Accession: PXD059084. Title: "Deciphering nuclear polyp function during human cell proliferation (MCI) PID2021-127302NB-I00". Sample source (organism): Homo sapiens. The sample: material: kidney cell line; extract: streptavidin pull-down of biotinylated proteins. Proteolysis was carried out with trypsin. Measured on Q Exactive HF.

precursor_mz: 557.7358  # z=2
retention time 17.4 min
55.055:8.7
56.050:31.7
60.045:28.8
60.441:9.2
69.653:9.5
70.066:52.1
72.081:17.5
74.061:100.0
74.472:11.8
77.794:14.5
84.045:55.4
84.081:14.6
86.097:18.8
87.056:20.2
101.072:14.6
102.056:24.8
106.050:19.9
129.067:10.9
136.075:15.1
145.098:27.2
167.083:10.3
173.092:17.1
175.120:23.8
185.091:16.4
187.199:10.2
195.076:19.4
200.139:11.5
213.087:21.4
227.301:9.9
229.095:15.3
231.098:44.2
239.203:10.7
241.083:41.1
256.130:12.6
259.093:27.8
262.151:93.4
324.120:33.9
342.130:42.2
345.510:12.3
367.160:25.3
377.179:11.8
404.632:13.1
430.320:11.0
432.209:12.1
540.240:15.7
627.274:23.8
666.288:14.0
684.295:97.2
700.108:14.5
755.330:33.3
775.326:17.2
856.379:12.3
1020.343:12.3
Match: EETAGSYDSR - 0.99
Elemental formula: C44H67N13O21
Explained intensity: 60%
Cleavages seen: 8 of 9
From protein: Protein diaphanous homolog 1 (DIAPH1, O60610)
Location: 203-212
Protein's organism: Homo sapiens
Measured neutral mass: 1113.457 Da
Order taken from the database: none
Fragment annotation:
74.061: Imm-T
684.295: y6+
262.151: y2+
84.045: Imm-E-H2O
231.098: a2+
342.130: b3-H2O+
241.083: b2-H2O+
755.330: y7+
60.045: Imm-S
259.093: b2+
145.098: int(TA-CO)
102.056: a1+
627.274: y5+
175.120: y1+
173.092: int(TA)
540.240: y4+
136.075: Imm-Y
101.072: int(AG-CO)
666.288: y6-H2O+
856.379: y8+
377.179: y3+
129.067: int(AG)